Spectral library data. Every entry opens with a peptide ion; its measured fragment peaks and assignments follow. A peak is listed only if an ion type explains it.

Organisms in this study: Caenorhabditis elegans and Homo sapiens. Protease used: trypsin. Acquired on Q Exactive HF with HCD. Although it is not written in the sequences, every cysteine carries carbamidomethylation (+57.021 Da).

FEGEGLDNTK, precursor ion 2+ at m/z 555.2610
[
84.0454: 7 = immonium E-H2O
84.0814: 4 = immonium K-NH3
86.0972: 20 = immonium L/I
102.0559: 8 = immonium E
120.0812: 100 = immonium F
129.1022: 8 = y1-H2O
147.1132: 5 = y1
248.1599: 5 = y2
249.1237: 62 = a2
277.1185: 20 = b2
334.1390: 6 = b3
362.2052: 8 = y3
477.2307: 12 = y4
647.3369: 13 = y6
815.3891: 4 = y8-H2O
833.4002: 29 = y8
962.4393: 6 = y9
]
Confidence: secure, 99%

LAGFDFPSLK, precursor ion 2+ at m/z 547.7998
[
84.0815: 5 = immonium K-NH3
86.0971: 100 = immonium L/I
120.0811: 21 = immonium F
129.1025: 9 = y1-H2O
130.0864: 6 = y1-NH3
147.1131: 11 = y1
157.1337: 50 = a2
167.0824: 3 = int. PS-H2O
177.1022: 10 = int. GF-CO
185.0919: 3 = int. PS
185.1286: 29 = b2
201.1228: 4 = int. SL
205.0970: 4 = int. GF
235.1083: 2 = int. FD-CO
242.1506: 8 = b3
260.1966: 7 = y2
263.1032: 4 = int. FD
280.1663: 5 = int. PSL-H2O
298.1779: 5 = int. PSL
320.1234: 8 = int. GFD
347.2294: 4 = y3
391.1616: 3 = int. AGFD
426.2723: 5 = y4-H2O
444.2818: 42 = y4
573.3433: 3 = y5-H2O
591.3507: 18 = y5
706.3751: 10 = y6
853.4479: 3 = y7
910.4680: 18 = y8
981.5067: 11 = y9
]
Confidence: secure, 99%

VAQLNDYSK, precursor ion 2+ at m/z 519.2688
[
72.0815: 77 = immonium V
84.0452: 25 = immonium Q-NH3
84.0814: 45 = immonium K-NH3
86.0971: 100 = immonium L/I
101.0716: 29 = immonium Q
129.1025: 85 = y1-H2O
130.0867: 36 = y1-NH3
136.0758: 20 = immonium Y
143.1181: 34 = a2
147.1129: 68 = y1
171.1130: 22 = b2
200.1034: 10 = int. AQ
234.1449: 16 = y2
299.1711: 9 = b3
397.2039: 10 = y3
626.2771: 11 = y5
739.3585: 14 = y6
850.3996: 14 = y7-NH3
]
Confidence: secure, 99%

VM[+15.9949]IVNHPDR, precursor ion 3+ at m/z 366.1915
[
86.0971: 100 = immonium L/I
87.0559: 11 = immonium N
88.0398: 7 = immonium D
110.0717: 44 = immonium H
158.0929: 7 = y1-NH3
175.1193: 57 = y1
183.1130: 7 = b2-CH4SO
290.1457: 16 = y2
387.1982: 19 = y3
638.2982: 7 = y5
]
Confidence: probable, 95%